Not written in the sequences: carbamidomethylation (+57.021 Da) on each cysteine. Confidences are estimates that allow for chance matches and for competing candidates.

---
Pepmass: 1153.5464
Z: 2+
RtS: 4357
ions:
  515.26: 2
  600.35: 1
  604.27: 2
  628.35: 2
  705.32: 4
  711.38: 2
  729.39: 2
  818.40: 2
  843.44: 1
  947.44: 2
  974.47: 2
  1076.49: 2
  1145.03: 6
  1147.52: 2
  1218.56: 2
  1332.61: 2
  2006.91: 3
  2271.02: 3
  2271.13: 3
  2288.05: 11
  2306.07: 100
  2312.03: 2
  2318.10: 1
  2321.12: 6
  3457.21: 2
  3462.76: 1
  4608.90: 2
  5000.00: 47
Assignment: WLDILMAMNAADEITDEQAR, 90%
Monoisotopic mass: 2305.0719 Da; Error: +2.8 ppm; Matched intensity: 55%; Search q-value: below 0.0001; Protein: Vacuolar protein sorting-associated protein 28 homolog (XAT740_LOCUS9206, A0A814BA98); Position in protein: 170-189
Identified fragments: 1076.49 [y9]; 1147.52 [y10]; 1218.56 [y11]; 1332.61 [y12]; 2006.91 [y18]; 843.44 [b7]; 974.47 [b8]; 1145.03 [precursor-17^2]; 2306.07 [precursor]

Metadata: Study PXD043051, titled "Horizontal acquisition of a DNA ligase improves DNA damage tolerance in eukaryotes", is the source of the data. organism=Adineta vaga. Sample details: material: whole animal soluble protein extract. The protease here was trypsin. Note that the instrument was timsTOF Pro.